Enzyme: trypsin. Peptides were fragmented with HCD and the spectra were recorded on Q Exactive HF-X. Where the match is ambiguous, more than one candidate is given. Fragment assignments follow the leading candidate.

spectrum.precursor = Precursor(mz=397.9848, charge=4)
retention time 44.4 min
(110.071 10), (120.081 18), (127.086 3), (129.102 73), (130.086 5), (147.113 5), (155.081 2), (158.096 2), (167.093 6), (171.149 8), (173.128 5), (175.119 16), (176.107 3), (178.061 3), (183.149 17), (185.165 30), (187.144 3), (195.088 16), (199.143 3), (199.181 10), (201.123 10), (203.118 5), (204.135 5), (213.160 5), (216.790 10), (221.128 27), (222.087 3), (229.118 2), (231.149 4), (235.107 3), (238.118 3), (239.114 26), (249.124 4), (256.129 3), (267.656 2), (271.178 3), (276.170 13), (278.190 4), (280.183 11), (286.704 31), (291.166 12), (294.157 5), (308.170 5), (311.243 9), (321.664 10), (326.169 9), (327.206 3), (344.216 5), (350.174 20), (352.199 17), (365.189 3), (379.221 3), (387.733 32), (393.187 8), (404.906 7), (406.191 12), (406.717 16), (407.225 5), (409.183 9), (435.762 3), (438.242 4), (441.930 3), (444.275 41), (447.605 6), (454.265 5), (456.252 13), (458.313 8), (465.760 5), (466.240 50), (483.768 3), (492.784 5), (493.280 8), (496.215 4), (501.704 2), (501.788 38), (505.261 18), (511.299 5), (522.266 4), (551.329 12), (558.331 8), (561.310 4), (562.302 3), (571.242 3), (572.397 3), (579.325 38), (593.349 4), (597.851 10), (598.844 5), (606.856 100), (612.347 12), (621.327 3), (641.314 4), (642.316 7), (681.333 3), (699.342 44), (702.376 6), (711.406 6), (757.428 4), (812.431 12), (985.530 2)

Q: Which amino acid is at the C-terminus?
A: R (arginine).

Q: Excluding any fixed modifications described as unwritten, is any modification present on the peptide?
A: No, none.

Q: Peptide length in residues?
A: A total of 13 residues.

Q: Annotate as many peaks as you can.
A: 175.12: y1 +R; 572.40: y4 +LKR; 286.70: y4^2+; 344.22: y5^2+ +D; 387.73: y6^2+ +S; 444.28: y7^2+ +L; 501.79: y8^2+ +D; 558.33: y9^2+ +I; 606.86: y10^2+ +P; 404.91: y10^3+; 447.61: y11^3+ +K; 249.12: b2 +TF; 702.38: b6; 278.19: y4-NH3^2+; 757.43: y6-NH3; 379.22: y6-NH3^2+; 435.76: y7-NH3^2+; 492.78: y8-H2O^2+; 597.85: y10-H2O^2+; 221.13: a2; 326.17: int PID; 454.27: int KPID; 641.31: int PIDLSD; 120.08: F immonium

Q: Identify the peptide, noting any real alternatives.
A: TFKPIDLSDLKRR
Confidence: 0.99

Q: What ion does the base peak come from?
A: The signal at m/z 606.856 corresponds to y10^2+, namely the last 10 residues (PIDLSDLKRR), charge 2+.

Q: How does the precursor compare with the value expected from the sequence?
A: Theoretical m/z = 397.9847, thus error = +0.3 ppm.

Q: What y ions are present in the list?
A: y1, y4, y5, y6, y7, y8, y9, y10 and y11.

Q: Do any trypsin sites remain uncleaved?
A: The peptide has 2, after K11 and R12.